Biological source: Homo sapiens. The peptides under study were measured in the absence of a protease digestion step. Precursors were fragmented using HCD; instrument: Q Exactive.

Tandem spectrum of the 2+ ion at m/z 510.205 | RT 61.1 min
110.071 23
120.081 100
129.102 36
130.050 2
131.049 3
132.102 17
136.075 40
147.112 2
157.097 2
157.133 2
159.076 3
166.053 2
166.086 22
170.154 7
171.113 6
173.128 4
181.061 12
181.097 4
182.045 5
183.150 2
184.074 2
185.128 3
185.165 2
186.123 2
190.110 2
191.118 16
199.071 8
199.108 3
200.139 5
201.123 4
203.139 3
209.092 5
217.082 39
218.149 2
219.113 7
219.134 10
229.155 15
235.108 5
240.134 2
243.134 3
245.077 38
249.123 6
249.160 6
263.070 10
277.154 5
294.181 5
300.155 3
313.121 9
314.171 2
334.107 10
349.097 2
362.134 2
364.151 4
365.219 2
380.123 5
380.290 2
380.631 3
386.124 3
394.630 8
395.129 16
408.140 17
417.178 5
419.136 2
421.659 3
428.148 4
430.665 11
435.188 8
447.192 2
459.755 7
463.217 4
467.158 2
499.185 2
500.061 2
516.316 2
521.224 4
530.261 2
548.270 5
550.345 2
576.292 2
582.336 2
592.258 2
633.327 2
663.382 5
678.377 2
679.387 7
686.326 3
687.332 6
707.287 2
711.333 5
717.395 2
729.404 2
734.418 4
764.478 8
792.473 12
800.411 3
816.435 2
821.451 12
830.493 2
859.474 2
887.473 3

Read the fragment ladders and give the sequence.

The neutral mass of the precursor (m/z 510.205, 2+) is 1018.395 Da.

y series | from C-terminus | start H2O + H+ (19.018):
y1 166.086: +147.068 = F
y2 313.121: +147.035 = M(+15.99)
y3 428.148: +115.027 = D
y4 499.185: +71.037 = A
The whole peptide (MH+) lies 520.22 above the last y ion, matching a gap, left open

b-ion ladder, read starting at the N-terminus, from a single proton (1.007):
b2 245.077: +244.070 = a gap consistent with D + E, or M(+15.99) + P
b3 408.140: +163.063 = Y
b4 521.224: +113.084 = L/I
b5 592.258: +71.034 = A
b6 707.287: +115.029 = D
Last b ion to MH+ minus water: 294.11 = a gap consistent with F + M(+15.99), or M + Y

Together the steps give [gap 244.070]YLADM[Oxidation]F, with each open stretch written as its mass. Read L as L or I.

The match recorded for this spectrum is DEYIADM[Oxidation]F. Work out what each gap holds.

244.070 = DE (calculated 244.070)
The whole peptide comes to 1018.395 Da, against 1018.395 measured.

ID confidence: confident, 99%
Fragment annotation: 166.09 -> y1; 313.12 -> y2; 428.15 -> y3; 499.19 -> y4; 245.08 -> b2; 408.14 -> b3; 521.22 -> b4; 592.26 -> b5; 707.29 -> b6; 249.12 -> y2-64; 364.15 -> y3-64; 435.19 -> y4-64; 548.27 -> y5-64; 711.33 -> y6-64; 217.08 -> a2; 300.16 -> int. IAD; 334.11 -> int. ADM[Oxidation]; 447.19 -> int. IADM[Oxidation]; 463.22 -> int. YIAD; 120.08 -> imm. F; 136.08 -> imm. Y